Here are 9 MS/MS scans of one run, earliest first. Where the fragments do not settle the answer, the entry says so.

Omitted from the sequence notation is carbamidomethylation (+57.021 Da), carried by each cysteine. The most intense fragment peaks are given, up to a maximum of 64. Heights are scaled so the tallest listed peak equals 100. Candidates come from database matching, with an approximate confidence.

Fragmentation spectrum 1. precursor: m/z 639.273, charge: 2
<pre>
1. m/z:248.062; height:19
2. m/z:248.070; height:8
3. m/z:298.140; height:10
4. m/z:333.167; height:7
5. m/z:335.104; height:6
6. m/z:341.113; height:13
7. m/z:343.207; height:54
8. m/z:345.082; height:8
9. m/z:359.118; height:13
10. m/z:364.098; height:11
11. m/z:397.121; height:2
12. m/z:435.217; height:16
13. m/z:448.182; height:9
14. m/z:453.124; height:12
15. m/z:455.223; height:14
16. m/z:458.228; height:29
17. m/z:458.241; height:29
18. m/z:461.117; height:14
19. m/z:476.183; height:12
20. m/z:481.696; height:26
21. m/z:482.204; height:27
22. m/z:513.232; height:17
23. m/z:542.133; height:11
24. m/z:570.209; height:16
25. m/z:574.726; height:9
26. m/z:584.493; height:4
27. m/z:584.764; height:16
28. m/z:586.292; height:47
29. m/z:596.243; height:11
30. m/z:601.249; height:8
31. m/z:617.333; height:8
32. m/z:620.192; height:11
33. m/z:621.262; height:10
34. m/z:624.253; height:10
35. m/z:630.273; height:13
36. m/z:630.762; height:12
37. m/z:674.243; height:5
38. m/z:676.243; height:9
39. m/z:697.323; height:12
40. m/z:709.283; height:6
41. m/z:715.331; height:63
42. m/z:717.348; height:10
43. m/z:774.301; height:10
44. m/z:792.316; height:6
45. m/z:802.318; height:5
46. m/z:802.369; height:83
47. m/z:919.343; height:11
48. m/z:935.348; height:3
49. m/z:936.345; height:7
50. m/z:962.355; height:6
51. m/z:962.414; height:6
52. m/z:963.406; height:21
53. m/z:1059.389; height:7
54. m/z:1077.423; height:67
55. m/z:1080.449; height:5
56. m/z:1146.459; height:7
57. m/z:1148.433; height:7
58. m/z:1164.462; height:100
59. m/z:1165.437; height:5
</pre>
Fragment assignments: 343.207 -> y3+, 458.241 -> y4+, 586.292 -> y5+, 715.331 -> y6+, 802.369 -> y7+, 962.414 -> y8+, 481.696 -> y8++, 1077.423 -> y9+, 1164.462 -> y10+, 476.183 -> b4+, 935.348 -> b8+, 697.323 -> y6-H2O+, 1146.459 -> y10-H2O+, 298.140 -> b3-H2O+, 674.243 -> b6-H2O+, 802.318 -> b7-H2O+, 448.182 -> a4+, 630.273 -> precursor-H2O++, 630.762 -> precursor-NH3++, 248.070 -> internal CS
Hits:
#1 LSDCSEQDPAR (confidence 0.99)
Elemental formula: C49H80N16O22S
Share of listed intensity explained: 57%
Bond coverage: 8 of 10

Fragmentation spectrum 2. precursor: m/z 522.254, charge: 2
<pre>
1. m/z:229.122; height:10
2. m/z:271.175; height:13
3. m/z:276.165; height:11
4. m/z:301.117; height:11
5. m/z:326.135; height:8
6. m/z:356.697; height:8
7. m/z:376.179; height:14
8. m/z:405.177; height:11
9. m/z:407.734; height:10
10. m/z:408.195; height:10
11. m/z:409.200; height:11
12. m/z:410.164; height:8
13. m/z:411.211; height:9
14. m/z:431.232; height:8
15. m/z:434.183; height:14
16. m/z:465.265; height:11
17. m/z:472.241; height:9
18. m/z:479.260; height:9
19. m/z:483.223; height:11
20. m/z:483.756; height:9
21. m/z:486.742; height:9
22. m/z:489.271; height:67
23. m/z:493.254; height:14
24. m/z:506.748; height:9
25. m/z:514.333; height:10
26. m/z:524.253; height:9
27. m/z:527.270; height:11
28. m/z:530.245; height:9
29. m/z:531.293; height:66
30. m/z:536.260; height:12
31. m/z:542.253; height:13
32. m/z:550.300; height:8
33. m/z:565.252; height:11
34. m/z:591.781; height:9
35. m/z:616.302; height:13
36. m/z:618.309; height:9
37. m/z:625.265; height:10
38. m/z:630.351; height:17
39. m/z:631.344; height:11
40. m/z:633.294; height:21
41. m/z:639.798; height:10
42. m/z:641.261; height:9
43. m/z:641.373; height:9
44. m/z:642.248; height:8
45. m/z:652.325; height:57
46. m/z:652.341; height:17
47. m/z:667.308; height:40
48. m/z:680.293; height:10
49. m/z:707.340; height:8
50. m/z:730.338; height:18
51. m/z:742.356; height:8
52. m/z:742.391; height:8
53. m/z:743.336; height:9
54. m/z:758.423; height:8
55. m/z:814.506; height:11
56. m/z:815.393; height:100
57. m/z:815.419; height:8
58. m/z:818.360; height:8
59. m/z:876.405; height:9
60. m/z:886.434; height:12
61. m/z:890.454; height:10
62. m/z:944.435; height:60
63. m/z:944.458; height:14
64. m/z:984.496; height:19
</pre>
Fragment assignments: 376.179 -> y3+, 489.271 -> y4+, 652.325 -> y5+, 815.393 -> y6+, 408.195 -> y6++, 944.435 -> y7+, 229.122 -> b2+, 472.241 -> y4-NH3+
Hits:
#1 VEYYINDK (confidence 0.99)
Elemental formula: C48H70N10O16
Share of listed intensity explained: 32%
Bond coverage: 5 of 7

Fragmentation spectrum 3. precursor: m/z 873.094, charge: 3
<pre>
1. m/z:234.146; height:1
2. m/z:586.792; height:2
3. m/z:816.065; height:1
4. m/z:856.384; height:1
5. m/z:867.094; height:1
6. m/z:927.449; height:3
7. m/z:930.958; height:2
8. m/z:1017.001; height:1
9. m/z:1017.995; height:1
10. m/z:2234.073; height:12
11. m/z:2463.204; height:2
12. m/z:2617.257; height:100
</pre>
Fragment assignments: 234.146 -> y2+, 586.792 -> y10++, 930.958 -> y18++, 1017.001 -> y20++, 2234.073 -> y23+, 2463.204 -> y25+, 867.094 -> precursor-H2O+++, 2617.257 -> precursor+
Hits:
#1 GPTQGGSATTSSVGSAVHDSCNLLVSK (confidence 0.60)
#2 another sequence or form (confidence 0.40)

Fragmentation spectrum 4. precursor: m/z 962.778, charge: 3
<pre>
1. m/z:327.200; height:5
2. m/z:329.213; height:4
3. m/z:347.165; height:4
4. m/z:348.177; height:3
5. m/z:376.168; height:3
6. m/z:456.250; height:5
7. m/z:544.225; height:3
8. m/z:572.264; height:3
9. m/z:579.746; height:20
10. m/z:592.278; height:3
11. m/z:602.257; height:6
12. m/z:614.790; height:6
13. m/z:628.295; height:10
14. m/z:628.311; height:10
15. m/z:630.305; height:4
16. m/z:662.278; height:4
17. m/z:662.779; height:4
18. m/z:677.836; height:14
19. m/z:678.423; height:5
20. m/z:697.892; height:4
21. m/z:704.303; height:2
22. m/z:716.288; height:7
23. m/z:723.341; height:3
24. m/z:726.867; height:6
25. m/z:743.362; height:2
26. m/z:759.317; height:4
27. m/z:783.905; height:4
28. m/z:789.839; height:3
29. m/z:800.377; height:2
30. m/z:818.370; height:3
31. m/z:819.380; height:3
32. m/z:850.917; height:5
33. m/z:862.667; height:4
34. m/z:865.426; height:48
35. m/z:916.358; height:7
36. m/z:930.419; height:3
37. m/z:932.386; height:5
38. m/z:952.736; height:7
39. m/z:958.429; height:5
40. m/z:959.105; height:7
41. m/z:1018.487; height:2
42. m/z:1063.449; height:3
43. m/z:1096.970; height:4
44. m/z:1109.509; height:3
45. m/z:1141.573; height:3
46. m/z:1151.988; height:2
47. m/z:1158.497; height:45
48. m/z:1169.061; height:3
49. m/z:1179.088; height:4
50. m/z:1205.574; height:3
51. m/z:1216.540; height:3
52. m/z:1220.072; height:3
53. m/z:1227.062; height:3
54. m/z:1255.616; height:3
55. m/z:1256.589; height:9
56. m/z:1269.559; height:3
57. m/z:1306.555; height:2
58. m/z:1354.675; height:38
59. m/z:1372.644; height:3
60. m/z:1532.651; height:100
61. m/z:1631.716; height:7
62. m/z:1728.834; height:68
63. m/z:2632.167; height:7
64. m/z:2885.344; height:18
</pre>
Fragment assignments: 932.386 -> y8+, 1158.497 -> y10+, 579.746 -> y10++, 1532.651 -> y13+, 1631.716 -> y14+, 1372.644 -> y24++, 327.200 -> b4+, 456.250 -> b5+, 1141.573 -> b11+, 1255.616 -> b12+, 628.311 -> b12++, 1354.675 -> b13+, 677.836 -> b13++, 1728.834 -> b16+, 716.288 -> internal PNYPED
Hits:
#1 AAIAELQSHGYNVPNYPEDPQNDSEK (confidence 0.90)
Elemental formula: C124H184N34O46
Share of listed intensity explained: 56%
Bond coverage: 8 of 25

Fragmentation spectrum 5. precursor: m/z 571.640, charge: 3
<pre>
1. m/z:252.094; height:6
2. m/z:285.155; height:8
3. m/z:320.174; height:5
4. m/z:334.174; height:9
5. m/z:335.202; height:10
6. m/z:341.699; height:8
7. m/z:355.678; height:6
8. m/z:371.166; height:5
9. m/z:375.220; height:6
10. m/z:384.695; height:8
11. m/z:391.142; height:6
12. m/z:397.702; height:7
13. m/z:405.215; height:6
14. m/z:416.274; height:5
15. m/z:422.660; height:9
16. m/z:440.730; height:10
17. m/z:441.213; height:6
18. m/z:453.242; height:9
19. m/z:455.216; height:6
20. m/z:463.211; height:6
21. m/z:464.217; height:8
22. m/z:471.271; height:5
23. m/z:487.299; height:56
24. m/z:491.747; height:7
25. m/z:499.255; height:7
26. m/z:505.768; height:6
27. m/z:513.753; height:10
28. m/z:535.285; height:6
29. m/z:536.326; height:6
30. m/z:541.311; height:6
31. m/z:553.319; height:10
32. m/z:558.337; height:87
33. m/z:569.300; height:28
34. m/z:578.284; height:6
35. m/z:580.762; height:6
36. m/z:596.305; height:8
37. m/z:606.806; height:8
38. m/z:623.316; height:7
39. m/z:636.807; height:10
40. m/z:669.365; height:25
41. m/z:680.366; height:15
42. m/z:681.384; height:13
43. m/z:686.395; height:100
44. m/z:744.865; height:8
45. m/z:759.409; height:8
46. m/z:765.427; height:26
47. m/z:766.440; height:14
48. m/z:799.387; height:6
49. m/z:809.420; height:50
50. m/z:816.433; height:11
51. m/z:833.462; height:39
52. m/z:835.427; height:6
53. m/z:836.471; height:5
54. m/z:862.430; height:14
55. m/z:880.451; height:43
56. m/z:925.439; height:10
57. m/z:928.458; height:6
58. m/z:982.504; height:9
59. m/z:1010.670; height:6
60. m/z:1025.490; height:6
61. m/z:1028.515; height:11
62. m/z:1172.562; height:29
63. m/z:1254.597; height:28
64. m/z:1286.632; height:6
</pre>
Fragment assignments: 487.299 -> y4+, 558.337 -> y5+, 686.395 -> y6+, 833.462 -> y7+, 680.366 -> b7+, 809.420 -> b8+, 880.451 -> b9+, 541.311 -> y5-NH3+, 669.365 -> y6-NH3+, 816.433 -> y7-NH3+, 535.285 -> b6-NH3+, 371.166 -> internal GQGQ
Hits:
#1 VPIGQGQEAFQAAQLR (confidence 0.90)
Elemental formula: C75H121N23O23
Share of listed intensity explained: 48%
Bond coverage: 6 of 15

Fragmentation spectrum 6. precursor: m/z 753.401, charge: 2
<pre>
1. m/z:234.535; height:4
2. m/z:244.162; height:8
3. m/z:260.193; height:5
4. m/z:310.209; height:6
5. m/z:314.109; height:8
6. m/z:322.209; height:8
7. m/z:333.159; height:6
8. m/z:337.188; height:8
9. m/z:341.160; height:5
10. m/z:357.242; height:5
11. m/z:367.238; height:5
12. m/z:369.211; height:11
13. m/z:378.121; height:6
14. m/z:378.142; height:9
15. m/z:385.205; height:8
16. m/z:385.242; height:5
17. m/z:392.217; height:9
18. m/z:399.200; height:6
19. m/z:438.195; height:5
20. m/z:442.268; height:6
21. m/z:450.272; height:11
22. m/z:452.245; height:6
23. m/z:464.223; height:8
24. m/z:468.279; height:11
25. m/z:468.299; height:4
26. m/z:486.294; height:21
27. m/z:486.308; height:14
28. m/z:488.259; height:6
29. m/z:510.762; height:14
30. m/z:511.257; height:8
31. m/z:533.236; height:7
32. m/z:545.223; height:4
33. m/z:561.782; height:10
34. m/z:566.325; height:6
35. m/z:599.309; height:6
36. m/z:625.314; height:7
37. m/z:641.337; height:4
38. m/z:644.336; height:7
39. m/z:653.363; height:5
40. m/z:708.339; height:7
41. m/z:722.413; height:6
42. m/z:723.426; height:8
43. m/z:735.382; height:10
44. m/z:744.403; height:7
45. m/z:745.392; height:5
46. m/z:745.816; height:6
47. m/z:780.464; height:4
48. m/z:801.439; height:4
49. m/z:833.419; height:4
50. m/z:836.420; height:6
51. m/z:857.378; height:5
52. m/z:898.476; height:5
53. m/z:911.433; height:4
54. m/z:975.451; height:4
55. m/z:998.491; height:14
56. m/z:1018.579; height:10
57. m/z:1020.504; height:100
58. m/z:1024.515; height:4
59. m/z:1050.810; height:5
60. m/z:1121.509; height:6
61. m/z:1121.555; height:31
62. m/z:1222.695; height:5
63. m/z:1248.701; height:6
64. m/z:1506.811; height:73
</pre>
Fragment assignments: 464.223 -> y4+, 735.382 -> y7+, 836.420 -> y8+, 1020.504 -> y10+, 510.762 -> y10++, 1121.555 -> y11+, 385.242 -> b4+, 486.294 -> b5+, 644.336 -> y13-H2O++, 367.238 -> b4-H2O+, 468.279 -> b5-H2O+, 244.162 -> a3+, 744.403 -> precursor-H2O++
Hits:
#1 VTALTPSTVATDMAK (confidence 0.90)
Elemental formula: C64H112N16O23S
Share of listed intensity explained: 37%
Bond coverage: 5 of 14

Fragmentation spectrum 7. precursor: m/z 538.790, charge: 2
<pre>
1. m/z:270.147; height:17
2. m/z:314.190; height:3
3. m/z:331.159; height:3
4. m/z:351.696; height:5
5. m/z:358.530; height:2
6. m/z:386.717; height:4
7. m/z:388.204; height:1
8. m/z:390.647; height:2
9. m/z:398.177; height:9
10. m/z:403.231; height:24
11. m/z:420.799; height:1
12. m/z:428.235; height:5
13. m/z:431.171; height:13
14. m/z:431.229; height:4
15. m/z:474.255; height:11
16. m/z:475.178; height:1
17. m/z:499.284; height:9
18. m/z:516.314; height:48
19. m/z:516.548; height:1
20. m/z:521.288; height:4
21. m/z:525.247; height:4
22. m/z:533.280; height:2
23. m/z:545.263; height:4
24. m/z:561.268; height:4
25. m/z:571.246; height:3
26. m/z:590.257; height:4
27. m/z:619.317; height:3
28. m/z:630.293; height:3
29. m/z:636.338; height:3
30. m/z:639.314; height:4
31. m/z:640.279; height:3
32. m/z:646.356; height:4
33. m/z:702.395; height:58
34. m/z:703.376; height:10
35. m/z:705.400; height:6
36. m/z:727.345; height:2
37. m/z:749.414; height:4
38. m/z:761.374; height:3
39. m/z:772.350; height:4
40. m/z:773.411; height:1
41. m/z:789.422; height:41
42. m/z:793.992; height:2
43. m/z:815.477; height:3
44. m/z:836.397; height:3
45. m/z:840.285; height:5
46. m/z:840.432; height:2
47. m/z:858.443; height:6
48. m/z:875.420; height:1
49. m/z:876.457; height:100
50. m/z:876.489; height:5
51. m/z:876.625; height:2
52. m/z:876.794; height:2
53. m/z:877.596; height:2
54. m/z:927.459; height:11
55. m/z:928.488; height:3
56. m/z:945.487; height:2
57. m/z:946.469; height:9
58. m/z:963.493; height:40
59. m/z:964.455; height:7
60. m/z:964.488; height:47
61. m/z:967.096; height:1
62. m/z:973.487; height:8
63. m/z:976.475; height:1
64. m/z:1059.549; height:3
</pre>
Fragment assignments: 789.422 -> y7+, 876.457 -> y8+, 702.395 -> b7+, 773.411 -> b8+, 858.443 -> y8-H2O+, 270.147 -> b3-H2O+
Hits:
#1 TVSGFLPAER (confidence 0.85)
#2 another sequence or form (confidence 0.15)
Elemental formula: C48H77N13O15
Share of listed intensity explained: 37%
Bond coverage: 4 of 9

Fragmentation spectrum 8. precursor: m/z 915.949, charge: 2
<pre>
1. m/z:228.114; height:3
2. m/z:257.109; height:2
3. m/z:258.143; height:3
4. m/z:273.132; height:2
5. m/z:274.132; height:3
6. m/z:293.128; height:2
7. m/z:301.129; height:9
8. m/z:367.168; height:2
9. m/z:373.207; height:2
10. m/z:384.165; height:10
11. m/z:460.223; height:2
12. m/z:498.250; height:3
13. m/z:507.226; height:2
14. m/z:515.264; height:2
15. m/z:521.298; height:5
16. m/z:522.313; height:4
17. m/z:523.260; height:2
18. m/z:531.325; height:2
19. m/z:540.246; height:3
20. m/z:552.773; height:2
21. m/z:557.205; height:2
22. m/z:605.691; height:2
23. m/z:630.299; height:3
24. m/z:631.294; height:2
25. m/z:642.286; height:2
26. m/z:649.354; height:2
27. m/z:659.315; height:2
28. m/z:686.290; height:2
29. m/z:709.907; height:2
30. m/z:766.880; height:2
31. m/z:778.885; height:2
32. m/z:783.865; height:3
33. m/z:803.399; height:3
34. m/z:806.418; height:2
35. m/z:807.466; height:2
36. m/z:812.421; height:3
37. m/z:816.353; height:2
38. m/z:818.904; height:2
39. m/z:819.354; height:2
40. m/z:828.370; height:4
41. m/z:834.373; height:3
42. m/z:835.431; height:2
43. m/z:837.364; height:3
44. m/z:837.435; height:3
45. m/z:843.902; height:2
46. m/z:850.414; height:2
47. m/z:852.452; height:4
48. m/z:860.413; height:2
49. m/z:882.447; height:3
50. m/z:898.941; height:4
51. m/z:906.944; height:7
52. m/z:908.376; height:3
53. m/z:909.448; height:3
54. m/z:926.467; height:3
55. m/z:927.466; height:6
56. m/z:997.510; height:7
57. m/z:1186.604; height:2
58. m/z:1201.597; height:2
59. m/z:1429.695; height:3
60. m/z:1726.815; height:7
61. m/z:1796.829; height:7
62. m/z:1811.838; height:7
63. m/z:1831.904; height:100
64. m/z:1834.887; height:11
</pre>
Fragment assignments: 521.298 -> y4+, 649.354 -> y5+, 812.421 -> y6+, 926.467 -> y7+, 997.510 -> y8+, 1201.597 -> y10+, 1429.695 -> y12+, 301.129 -> b2+, 515.264 -> b4+, 630.299 -> b5+, 834.373 -> b7+, 258.143 -> y2-NH3+, 909.448 -> y7-NH3+, 850.414 -> y14-NH3++, 384.165 -> b3-H2O+, 816.353 -> b7-H2O+, 273.132 -> a2+, 906.944 -> precursor-H2O++
Hits:
#1 NWTLDGFANYQFVQK (confidence 0.99)
Elemental formula: C86H119N21O24
Share of listed intensity explained: 23%
Bond coverage: 9 of 14

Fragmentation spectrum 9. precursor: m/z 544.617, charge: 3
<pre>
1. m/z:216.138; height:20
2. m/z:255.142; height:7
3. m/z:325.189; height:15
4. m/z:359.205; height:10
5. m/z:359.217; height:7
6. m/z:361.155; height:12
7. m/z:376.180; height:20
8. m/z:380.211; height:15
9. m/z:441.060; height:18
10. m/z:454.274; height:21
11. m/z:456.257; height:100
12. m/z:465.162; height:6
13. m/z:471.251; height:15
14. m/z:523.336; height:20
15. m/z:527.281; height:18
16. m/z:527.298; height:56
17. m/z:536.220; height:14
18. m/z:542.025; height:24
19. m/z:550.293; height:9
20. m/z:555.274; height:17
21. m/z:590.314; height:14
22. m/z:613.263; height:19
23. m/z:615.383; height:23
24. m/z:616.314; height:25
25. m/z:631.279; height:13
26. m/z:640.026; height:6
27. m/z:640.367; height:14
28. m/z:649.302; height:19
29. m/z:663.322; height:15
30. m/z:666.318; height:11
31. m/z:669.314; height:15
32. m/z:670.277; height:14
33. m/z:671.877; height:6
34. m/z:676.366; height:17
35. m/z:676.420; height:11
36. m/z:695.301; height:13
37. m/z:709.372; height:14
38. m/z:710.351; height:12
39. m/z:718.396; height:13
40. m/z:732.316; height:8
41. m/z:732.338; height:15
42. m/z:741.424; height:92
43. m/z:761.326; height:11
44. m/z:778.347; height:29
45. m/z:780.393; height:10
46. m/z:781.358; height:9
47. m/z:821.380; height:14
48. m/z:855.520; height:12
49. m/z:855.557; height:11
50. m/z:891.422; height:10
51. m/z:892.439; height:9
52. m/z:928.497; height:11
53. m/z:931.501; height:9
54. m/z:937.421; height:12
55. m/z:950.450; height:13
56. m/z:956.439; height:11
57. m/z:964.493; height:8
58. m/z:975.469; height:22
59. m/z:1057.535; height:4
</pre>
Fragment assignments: 359.205 -> y3+, 456.257 -> y4+, 527.298 -> y5+, 640.367 -> y6+, 741.424 -> y7+, 471.251 -> b4+, 631.279 -> b5+, 778.347 -> b6+, 891.422 -> b7+, 255.142 -> y2-NH3+, 613.263 -> b5-H2O+, 536.220 -> internal LDCF
Hits:
#1 ELLDCFITIAPSPR (confidence 0.99)
Elemental formula: C73H118N18O22S
Share of listed intensity explained: 37%
Bond coverage: 8 of 13

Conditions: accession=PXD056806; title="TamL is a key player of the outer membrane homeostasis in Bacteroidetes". The biological material was derived from Flavobacterium johnsoniae. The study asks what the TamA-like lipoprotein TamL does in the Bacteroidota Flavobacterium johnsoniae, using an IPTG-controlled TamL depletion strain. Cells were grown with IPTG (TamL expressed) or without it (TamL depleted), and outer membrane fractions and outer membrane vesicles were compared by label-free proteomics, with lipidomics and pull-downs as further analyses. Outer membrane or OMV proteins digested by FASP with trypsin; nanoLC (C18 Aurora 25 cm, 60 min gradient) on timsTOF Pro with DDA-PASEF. Enzyme used for proteolysis: trypsin. Acquisition instrument: timsTOF Pro.